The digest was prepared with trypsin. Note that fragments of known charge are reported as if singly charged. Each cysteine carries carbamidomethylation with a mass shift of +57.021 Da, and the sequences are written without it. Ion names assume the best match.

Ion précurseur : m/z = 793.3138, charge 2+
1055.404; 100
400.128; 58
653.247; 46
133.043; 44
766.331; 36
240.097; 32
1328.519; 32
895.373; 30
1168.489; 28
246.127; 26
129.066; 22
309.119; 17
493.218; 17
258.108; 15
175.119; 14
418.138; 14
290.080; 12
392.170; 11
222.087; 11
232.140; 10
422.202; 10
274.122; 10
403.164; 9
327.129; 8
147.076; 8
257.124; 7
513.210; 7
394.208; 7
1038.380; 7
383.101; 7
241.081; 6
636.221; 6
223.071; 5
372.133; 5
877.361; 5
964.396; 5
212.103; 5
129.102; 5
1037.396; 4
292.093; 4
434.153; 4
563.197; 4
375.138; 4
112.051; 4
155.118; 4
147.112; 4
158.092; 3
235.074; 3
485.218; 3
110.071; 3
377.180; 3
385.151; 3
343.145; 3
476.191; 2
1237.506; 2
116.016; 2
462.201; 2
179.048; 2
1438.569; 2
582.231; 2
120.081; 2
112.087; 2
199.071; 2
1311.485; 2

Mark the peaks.
175.119 (y1 +R), 232.140 (y2 +G), 392.170 (y3 +C), 493.218 (y4 +T), 653.247 (y5 +C), 766.331 (y6 +I), 895.373 (y7 +E), 1055.404 (y8 +C), 1168.489 (y9 +I), 1328.519 (y10 +C), 258.108 (b2 +EQ), 418.138 (b3 +C), 158.092 (y1-NH3), 476.191 (y4-NH3), 636.221 (y5-NH3), 877.361 (y7-H2O), 1037.396 (y8-H2O), 1038.380 (y8-NH3), 1311.485 (y10-NH3), 1438.569 (y11-H2O), 240.097 (b2-H2O), 241.081 (b2-NH3), 400.128 (b3-H2O), 513.210 (b4-H2O), 246.127 (int. CI-CO), 274.122 (int. CI), 290.080 (int. CE), 385.151 (int. ICE-H2O), 403.164 (int. ICE), 434.153 (int. CIC), 563.197 (int. CICE), 112.087 (imm. R-NH3), 133.043 (imm. C(cam))

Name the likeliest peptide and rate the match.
{"EQCICEICTCGR": "very high"}